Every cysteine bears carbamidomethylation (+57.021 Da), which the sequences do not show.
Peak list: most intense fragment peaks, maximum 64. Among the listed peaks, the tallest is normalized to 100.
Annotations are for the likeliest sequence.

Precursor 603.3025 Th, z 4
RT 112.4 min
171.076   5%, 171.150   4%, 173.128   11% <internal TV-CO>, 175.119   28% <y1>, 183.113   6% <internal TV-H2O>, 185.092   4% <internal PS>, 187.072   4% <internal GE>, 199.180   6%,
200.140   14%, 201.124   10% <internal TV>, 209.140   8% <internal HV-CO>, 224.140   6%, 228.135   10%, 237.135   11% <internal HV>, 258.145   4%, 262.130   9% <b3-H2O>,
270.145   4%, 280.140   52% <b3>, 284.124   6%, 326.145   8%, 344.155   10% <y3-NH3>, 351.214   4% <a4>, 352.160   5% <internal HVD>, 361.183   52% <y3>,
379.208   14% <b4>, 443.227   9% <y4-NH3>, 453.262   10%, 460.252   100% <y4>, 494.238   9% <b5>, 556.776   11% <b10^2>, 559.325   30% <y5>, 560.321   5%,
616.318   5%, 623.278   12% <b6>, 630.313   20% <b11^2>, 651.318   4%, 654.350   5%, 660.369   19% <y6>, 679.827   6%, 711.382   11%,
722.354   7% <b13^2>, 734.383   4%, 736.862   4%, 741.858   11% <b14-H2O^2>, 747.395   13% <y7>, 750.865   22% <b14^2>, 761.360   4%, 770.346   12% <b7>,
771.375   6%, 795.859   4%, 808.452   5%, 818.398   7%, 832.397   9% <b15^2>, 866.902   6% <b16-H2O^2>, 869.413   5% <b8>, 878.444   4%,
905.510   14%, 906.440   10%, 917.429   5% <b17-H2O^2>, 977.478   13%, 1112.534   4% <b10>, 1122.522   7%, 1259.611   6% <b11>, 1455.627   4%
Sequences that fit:
#1 AAHVDEFVSRFPSGYSTVVGER	0.99
Calculated mass: 2409.1713 Da | Intensity explained: 73% | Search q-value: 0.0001 | Source protein: Mitochondrial potassium channel ATP-binding subunit (haf-6, Q9BL17) | Taxon: Caenorhabditis elegans | Measured neutral mass: 2409.181 Da | Residues whose order the peaks leave open: A1-H3, S9-R10, P12-S13, G20-E21

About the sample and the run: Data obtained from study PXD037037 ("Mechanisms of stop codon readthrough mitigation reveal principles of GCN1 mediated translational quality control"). The study covers Caenorhabditis elegans and Homo sapiens. Cleavage enzyme: trypsin. Fragmentation was carried out by HCD, with Q Exactive HF as the instrument.